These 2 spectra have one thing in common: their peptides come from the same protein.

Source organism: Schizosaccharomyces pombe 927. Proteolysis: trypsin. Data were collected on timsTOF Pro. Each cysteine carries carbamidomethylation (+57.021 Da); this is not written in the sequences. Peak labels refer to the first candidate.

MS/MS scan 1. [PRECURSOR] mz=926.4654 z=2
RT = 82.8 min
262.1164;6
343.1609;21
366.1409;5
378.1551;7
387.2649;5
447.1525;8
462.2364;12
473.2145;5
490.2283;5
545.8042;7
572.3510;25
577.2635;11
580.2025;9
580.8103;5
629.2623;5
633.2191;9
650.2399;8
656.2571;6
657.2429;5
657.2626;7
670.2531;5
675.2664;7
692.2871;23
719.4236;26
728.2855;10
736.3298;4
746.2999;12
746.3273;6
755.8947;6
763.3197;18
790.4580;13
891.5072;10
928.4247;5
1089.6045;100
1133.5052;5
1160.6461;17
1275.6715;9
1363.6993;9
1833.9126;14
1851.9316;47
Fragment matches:
* 387.26 = y3 +VLR
* 572.35 = y5 +GQ
* 719.42 = y6 +F
* 790.46 = y7 +A
* 891.51 = y8 +T
* 1089.60 = y10 +PT
* 1160.65 = y11 +A
* 1275.67 = y12 +D
* 343.16 = b3 +IDN
* 490.23 = b4 +F
* 577.26 = b5 +S
* 692.29 = b6 +D
* 763.32 = b7 +A
* 1133.51 = b11
* 675.27 = b6-NH3
* 746.30 = b7-NH3
* 462.24 = a4
* 1851.93 = parent
* 262.12 = int(NF)
Rank 1: IDNFSDAPTTAFGQVLR, 0.99

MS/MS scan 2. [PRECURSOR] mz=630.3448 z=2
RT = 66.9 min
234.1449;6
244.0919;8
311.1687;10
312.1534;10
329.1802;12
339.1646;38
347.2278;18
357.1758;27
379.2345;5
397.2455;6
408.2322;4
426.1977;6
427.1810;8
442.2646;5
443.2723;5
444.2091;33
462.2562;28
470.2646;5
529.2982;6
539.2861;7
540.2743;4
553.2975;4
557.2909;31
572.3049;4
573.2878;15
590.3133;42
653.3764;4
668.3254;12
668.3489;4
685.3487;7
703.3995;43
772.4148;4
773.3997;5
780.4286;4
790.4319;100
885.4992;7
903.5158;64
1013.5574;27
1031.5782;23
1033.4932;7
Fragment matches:
* 234.14 = y2 +SK
* 347.23 = y3 +I
* 462.26 = y4 +D
* 590.31 = y5 +Q
* 703.40 = y6 +L
* 790.43 = y7 +S
* 903.52 = y8 +L
* 1031.58 = y9 +Q
* 357.18 = b3 +EVQ
* 470.26 = b4 +L
* 557.29 = b5 +S
* 572.30 = y5-H2O
* 573.29 = y5-NH3
* 772.41 = y7-H2O
* 773.40 = y7-NH3
* 885.50 = y8-H2O
* 1013.56 = y9-H2O
* 339.16 = b3-H2O
* 539.29 = b5-H2O
* 540.27 = b5-NH3
* 780.43 = b7-H2O
* 329.18 = a3
* 442.26 = a4
* 529.30 = a5
* 244.09 = int(QD)
* 444.21 = int(SLQD)
Rank 1: EVQLSLQDISK, 0.99

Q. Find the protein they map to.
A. Nucleolar protein 56 (nop56, O94514).

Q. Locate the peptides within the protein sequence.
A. EVQLSLQDISK (30-40), IDNFSDAPTTAFGQVLR (385-401).

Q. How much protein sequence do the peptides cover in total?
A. They cover 28 of 497 residues (6%).